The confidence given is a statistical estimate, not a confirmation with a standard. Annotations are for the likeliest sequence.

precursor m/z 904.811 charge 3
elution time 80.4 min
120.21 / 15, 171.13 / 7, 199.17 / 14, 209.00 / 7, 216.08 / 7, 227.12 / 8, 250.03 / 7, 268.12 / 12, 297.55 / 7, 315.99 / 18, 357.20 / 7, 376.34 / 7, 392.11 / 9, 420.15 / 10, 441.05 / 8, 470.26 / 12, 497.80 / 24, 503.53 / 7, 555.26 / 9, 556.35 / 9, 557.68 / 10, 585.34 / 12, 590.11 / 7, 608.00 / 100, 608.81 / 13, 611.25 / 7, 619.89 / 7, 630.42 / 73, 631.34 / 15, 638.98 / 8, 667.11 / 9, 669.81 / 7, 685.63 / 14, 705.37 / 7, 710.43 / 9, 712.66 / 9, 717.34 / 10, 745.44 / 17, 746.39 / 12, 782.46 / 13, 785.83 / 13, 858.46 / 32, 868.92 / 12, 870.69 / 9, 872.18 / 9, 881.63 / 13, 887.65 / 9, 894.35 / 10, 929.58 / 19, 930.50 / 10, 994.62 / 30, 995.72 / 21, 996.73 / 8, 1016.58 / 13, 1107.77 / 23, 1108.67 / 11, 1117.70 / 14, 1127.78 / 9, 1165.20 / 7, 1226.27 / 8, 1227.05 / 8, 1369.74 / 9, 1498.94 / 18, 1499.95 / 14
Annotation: 120.21 F immonium; 315.99 y(6)++; 392.11 b(7)++; 420.15 y(4); 497.80 b(9)++; 556.35 b(5); 608.00 y(12)++; 630.42 y(6); 631.34 y(6) 13C; 685.63 b(12)++; 745.44 y(7); 782.46 b(7); 858.46 y(8); 881.63 b(8); 929.58 y(9); 930.50 y(9) 13C; 994.62 b(9); 995.72 b(9) 13C; 1016.58 y(10); 1107.77 b(10); 1108.67 b(10) 13C; 1117.70 y(11); 1369.74 b(12); 1498.94 b(13); 1499.95 b(13) 13C
Leading candidate: TVAQRPEVILFDEPTSALDPISTGR, secure
Modifications: none
Formula: C119H194N32O40
Protein match: Phosphate ABC transporter ATP-binding protein (pstB, A0A1S1P803)
Position in protein: 181-205
Organism: Methylorubrum extorquens
Neutral mass: 2711.411 Da

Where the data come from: The material is from Methylorubrum extorquens PA1. Experimental condition: strain: PA1; material: bacterial cells; setting: in planta (Arabidopsis thaliana phyllosphere). enzyme=trypsin. Instrument = Orbitrap Fusion; fragmentation = HCD. MS2 resolution: low (0.5 m/z tolerance).